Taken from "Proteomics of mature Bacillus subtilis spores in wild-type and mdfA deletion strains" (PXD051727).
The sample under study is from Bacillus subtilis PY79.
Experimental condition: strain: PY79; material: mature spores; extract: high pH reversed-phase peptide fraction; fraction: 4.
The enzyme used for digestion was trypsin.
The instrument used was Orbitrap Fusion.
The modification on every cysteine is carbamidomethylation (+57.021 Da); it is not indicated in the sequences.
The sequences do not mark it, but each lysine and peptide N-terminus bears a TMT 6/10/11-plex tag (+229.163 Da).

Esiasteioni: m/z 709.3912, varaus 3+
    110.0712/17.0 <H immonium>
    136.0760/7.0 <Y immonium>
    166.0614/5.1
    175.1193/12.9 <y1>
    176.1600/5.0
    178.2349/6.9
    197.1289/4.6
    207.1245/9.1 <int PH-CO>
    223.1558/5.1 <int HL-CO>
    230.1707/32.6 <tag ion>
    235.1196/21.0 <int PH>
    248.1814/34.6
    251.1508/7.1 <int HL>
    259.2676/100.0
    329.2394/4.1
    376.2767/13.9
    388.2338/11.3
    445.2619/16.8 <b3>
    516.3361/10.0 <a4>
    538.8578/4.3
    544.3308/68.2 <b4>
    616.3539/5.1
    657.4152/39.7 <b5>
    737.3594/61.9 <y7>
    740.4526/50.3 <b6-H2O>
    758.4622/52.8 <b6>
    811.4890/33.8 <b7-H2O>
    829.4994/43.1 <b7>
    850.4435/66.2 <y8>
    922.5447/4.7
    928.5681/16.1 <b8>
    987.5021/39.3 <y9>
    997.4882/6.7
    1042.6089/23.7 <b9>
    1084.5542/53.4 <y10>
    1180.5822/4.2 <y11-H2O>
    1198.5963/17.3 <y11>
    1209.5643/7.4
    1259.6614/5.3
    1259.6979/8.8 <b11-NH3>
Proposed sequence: SAGVITAVNPHLGYEAAAR (prob. 99%)
PTMs: only the fixed ones | Calculated monoisotopic mass: 2125.1483 Da | Intensity explained: 77% | Protein's organism: Bacillus subtilis